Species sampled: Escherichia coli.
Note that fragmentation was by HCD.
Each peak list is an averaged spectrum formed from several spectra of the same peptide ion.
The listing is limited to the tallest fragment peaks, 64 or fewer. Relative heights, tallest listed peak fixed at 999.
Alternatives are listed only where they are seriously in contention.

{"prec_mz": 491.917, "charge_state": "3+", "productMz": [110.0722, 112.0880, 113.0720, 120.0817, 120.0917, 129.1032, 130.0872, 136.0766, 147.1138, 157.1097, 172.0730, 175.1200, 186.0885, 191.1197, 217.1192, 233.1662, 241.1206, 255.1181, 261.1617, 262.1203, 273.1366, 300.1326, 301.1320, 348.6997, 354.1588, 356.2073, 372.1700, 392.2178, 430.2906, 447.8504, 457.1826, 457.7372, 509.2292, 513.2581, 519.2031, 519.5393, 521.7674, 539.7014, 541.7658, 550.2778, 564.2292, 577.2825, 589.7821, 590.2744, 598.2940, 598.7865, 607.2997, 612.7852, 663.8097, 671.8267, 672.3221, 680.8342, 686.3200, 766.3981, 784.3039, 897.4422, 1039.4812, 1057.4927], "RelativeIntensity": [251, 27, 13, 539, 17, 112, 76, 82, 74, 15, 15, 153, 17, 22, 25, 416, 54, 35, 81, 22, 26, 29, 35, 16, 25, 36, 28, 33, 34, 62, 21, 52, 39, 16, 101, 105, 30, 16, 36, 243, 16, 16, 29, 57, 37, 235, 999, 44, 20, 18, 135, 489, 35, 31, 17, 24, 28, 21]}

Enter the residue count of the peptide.
A total of 12 residues.

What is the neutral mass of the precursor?
That works out to 1472.729 Da: (m/z − 1.00728) × 3.

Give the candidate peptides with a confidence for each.
LFNGQMSHEVRR
Confidence: 99%

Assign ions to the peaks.
imm(H): 110.07
imm(R-NH3): 112.09
imm(F): 120.08
y1-H2O: 157.11
int. NG: 172.07
y1: 175.12
int. GQ: 186.09
a2: 233.17
b2: 261.16
int. FN: 262.12
int. NGQ: 300.13
y5^2+: 348.70
y6^2+: 392.22
y3: 430.29
y7^2+: 457.74
y8-NH3^2+: 513.26
y8^2+: 521.77
y9-NH3^2+: 541.77
y9^2+: 550.28
y10-H2O^2+: 598.29
y10-NH3^2+: 598.79
y10^2+: 607.30
y11-H2O^2+: 671.83
y11-NH3^2+: 672.32
y11^2+: 680.83
y6-NH3: 766.40
y7-NH3: 897.44

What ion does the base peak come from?
The peak at m/z 607.2997 is assigned to y10^2+, which represents the last 10 residues (NGQMSHEVRR), charge 2+.

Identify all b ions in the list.
b2.